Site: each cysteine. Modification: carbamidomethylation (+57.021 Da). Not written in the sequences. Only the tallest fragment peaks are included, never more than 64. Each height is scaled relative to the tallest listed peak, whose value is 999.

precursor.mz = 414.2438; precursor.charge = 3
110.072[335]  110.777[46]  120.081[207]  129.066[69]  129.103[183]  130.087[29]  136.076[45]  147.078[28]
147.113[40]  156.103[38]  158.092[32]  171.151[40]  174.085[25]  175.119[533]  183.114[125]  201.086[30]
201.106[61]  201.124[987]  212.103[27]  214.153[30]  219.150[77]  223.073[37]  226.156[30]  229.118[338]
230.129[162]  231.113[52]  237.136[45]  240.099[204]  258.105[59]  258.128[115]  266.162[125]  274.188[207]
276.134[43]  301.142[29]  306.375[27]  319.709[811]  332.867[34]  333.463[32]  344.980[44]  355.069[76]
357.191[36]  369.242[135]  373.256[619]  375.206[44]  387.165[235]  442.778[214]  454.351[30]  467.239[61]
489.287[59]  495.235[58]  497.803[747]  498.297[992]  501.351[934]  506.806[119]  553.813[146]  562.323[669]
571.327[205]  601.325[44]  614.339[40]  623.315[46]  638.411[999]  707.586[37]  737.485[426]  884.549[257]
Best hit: VEQFVHKVVR
Match confidence: 0.99
Molecular formula: C57H93N17O14; Monoisotopic mass: 1239.7088 Da; Mass error: +0.6 ppm; Protein's organism: Homo sapiens; Observed mass: 1239.710 Da; Residues the ladder does not order: none
Assigned peaks:
- 175.12: y1
- 274.19: y2
- 373.26: y3
- 501.35: y4
- 638.41: y5
- 319.71: y5++
- 737.49: y6
- 369.24: y6++
- 884.55: y7
- 442.78: y7++
- 506.81: y8++
- 571.33: y9++
- 229.12: b2
- 158.09: y1-NH3
- 498.30: y8-NH3++
- 562.32: y9-H2O++
- 201.12: a2
- 237.14: internal VH
- 266.16: internal HK
- 276.13: internal QF
- 375.21: internal QFV
- 110.07: imm. H
- 120.08: imm. F

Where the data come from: The sample derives from Homo sapiens. Protease: trypsin. Fragmentation was done with HCD.